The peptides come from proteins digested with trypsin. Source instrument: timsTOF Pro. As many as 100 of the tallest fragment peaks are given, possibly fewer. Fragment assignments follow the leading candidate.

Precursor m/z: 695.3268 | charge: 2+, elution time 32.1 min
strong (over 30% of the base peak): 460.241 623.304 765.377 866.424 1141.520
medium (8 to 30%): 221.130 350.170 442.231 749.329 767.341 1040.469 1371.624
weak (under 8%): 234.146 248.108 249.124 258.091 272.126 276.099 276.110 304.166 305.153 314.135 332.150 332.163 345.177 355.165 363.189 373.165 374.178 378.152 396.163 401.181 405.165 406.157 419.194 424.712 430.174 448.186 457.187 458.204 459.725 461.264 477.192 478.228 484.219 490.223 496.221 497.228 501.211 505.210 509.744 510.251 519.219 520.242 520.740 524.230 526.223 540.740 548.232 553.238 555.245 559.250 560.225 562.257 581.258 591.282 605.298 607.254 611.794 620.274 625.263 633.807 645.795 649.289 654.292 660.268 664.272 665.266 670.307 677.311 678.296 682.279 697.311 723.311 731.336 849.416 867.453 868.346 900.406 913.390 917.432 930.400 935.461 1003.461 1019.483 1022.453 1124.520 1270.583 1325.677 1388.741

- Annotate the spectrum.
  - y2, 234.146
- y3, 363.189
- y4, 460.241
- y5, 623.304
- y7, 765.377
- y8, 866.424
- y9, 1040.469
- y9 2+, 520.740
- y10, 1141.520
- b2, 249.124
- b3, 350.170
- b5, 625.263
- b7, 767.341
- b8, 930.400
- y3-H2O, 345.177
- y4-H2O, 442.231
- y5-H2O, 605.298
- y6-NH3, 677.311
- y8-H2O 2+, 424.712
- y9-H2O, 1022.453
- y10-H2O 2+, 562.257
- y11-H2O, 1270.583
- b3-H2O, 332.163
- b5-H2O, 607.254
- b6-H2O, 678.296
- b7-H2O, 749.329
- a2, 221.130
- TC[+71.0371]-CO internal, 248.108
- TC[+71.0371]-H2O internal, 258.091
- TC[+71.0371] internal, 276.099
- PES internal, 314.135
- TC[+71.0371]TA internal, 448.186

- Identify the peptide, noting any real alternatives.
  TFTC[+71.0371]TAAYPESK [99%]

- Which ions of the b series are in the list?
  b2, b3, b5, b7 and b8.

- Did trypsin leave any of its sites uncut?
  No missed sites.

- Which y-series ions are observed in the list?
  y2, y3, y4, y5, y7, y8, y9 and y10.